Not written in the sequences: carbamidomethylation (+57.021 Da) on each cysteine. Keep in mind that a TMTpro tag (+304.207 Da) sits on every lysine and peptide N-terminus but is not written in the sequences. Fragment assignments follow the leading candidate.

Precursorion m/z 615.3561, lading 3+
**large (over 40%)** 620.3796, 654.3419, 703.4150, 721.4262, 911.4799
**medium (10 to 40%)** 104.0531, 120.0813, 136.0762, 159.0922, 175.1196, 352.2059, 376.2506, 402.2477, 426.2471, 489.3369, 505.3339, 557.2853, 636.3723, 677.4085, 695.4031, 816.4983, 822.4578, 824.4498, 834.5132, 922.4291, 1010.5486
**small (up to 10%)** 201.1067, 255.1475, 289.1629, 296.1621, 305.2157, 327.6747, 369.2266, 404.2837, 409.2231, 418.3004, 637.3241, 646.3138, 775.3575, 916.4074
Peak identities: 175.1196 y1; 369.2266 y3; 426.2471 y4; 557.2853 y5; 654.3419 y6; 327.6747 y6++; 824.4498 y8; 911.4799 y9; 1010.5486 y10; 376.2506 b1; 489.3369 b2; 620.3796 b3; 721.4262 b4; 834.5132 b5; 255.1475 y2-NH3; 409.2231 y4-NH3; 703.4150 b4-H2O; 816.4983 b5-H2O; 104.0531 immonium M; 305.2157 intact tag
Possible identities:
1) AIMTLVSGIPMGPPR - 0.99
Chemical formula: C76[13C]7H143N19[15N]2O21S2
Precursor mass error: +4.4 ppm
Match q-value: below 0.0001
Species: Mus musculus
Probably mixed in: VTMWVFEEDIGGR (3+), giving 289.1629 y3; 402.2477 y4; 505.3339 b2; 636.3723 b3; 646.3138 y6; 775.3575 y7; 822.4578 b4; 922.4291 y8

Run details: Sample origin: Mus musculus. The sample: material: medial prefrontal cortex. The enzyme used for digestion was trypsin. Measured on Orbitrap Fusion Lumos.